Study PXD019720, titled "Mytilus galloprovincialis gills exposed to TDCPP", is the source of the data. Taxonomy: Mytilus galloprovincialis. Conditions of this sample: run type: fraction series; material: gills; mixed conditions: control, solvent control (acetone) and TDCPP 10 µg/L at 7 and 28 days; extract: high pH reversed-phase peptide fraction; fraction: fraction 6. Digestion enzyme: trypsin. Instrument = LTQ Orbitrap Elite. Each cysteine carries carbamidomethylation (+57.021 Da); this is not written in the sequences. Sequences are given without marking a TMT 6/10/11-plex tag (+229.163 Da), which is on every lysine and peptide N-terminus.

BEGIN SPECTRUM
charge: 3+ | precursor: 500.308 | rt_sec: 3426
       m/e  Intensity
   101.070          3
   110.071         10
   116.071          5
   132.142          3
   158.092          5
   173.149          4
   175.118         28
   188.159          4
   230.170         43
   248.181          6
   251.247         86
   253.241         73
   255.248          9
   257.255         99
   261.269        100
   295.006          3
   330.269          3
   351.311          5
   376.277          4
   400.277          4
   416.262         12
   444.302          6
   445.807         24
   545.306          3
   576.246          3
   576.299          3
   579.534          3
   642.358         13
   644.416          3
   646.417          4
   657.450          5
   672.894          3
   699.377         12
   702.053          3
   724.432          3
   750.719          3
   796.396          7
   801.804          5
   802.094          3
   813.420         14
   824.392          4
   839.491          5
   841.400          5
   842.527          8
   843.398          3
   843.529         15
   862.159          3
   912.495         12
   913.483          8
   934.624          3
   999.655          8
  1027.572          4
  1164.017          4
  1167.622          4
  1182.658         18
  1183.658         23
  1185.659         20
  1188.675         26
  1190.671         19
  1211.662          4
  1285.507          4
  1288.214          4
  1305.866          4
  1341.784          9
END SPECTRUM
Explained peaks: 175.118 -> y1+ | 416.262 -> y3+ | 545.306 -> y4+ | 642.358 -> y5+ | 699.377 -> y6+ | 813.420 -> y7+ | 912.495 -> y8+ | 158.092 -> y1-NH3+ | 796.396 -> y7-NH3+ | 101.070 -> Imm-Q | 230.170 -> tag ion
Candidates, best first:
- KVNGPEQLR (probable)
Molecular formula: C60[13C]8H117N17[15N]2O18 | Monoisotopic mass: 1497.9033 Da | Bond coverage: 7 of 8 | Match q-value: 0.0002 | Measured neutral mass: 1497.902 Da | Order not fixed by the main ion series: Q7-L8